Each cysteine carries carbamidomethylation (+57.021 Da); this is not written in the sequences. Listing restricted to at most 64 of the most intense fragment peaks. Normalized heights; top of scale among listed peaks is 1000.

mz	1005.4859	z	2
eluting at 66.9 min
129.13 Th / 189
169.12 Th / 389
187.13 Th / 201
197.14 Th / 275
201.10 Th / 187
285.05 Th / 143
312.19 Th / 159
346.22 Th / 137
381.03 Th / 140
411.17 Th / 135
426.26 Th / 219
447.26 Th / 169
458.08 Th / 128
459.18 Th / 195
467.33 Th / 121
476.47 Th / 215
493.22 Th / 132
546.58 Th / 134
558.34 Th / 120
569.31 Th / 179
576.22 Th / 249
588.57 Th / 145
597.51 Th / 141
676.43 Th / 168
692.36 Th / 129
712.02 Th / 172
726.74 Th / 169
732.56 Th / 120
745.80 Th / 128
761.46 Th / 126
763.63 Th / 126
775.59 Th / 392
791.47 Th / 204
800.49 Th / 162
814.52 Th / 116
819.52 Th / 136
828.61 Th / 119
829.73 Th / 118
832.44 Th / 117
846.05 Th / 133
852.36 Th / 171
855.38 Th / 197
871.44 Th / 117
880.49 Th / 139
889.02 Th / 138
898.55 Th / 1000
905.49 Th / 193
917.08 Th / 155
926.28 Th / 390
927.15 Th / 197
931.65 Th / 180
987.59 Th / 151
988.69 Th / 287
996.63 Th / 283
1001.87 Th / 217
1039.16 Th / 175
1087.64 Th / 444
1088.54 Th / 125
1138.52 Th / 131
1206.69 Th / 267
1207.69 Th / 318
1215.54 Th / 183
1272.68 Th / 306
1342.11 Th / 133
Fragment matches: [(201.10, "b2"), (346.22, "b3-H2O"), (459.18, "y4-NH3"), (476.47, "y4"), (597.51, "a6"), (692.36, "y6"), (791.47, "y7"), (852.36, "b9"), (905.49, "b10-H2O or y19^2"), (996.63, "precursor-H2O^2"), (1087.64, "y11"), (1088.54, "y11+i"), (1215.54, "y13"), (1272.68, "y14")]
Likeliest peptide: TVYGGFLGGAPAGAVSEEDGR
Posterior probability: 0.90
Close rivals: none
Mods: none; Formula: C87H132N24O31; Theoretical neutral mass: 2008.9490 Da; Explained intensity: 23%; Bond coverage: 8 of 20; Protein's organism: Methylorubrum extorquens; Measured neutral mass: 2008.957 Da; Order not shown by the fragments: T1-V2, Y3-L7, P11-A14, S16-E17, E18-R21

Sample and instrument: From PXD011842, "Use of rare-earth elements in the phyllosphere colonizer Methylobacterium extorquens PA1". Organism of origin: Methylorubrum extorquens PA1. Recorded for this sample: strain: PA1; material: bacterial cells. The proteins were cleaved with trypsin. The fragmentation method was HCD, and the measurements were made on Orbitrap Fusion. Expect fragment mass errors of up to 0.5 m/z.